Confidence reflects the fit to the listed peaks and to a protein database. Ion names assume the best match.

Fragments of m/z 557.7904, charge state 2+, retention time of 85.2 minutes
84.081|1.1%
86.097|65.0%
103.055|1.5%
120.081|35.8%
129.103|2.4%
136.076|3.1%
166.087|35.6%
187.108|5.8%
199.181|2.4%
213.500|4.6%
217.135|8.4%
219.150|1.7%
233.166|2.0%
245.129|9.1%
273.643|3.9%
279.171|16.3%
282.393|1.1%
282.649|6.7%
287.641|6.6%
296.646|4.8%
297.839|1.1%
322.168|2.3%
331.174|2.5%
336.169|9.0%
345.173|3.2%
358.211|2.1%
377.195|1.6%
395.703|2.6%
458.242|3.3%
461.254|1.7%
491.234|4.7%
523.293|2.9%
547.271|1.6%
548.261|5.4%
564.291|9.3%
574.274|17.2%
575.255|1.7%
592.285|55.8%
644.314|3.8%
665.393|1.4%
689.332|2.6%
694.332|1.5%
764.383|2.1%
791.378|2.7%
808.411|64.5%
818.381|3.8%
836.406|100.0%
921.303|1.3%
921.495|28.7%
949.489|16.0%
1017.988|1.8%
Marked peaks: y1 +F (166.087) | y2 +L (279.171) | y4 +PF (523.293) | b3 +RYG (377.195) | b4 +N (491.234) | b5 +T (592.285) | b5^2 (296.646) | b6 +P (689.332) | b6^2 (345.173) | b7 +F (836.406) | b8 +L (949.489) | b5-H2O (574.274) | b5-NH3 (575.255) | b5-H2O^2 (287.641) | b6-H2O^2 (336.169) | a5 (564.291) | a7 (808.411) | a8 (921.495) | internal PF-CO (217.135) | internal PF (245.129) | internal PFL (358.211) | imm. L/I (86.097) | imm. F (120.081) | imm. Y (136.076)
Sequence: RYGNTPFLF
Assignment confidence: firm, 99%
Molecular formula: C54H75N13O13; Precursor error: +4.9 ppm; Protein's organism: Homo sapiens; Order not fixed by the main ion series: R1-G3

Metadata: The sample material stems from Homo sapiens. Sample conditions: extract: MHC class I immunoprecipitated peptides. The peptides were not produced by a protease digestion step. MS used: orbitrap.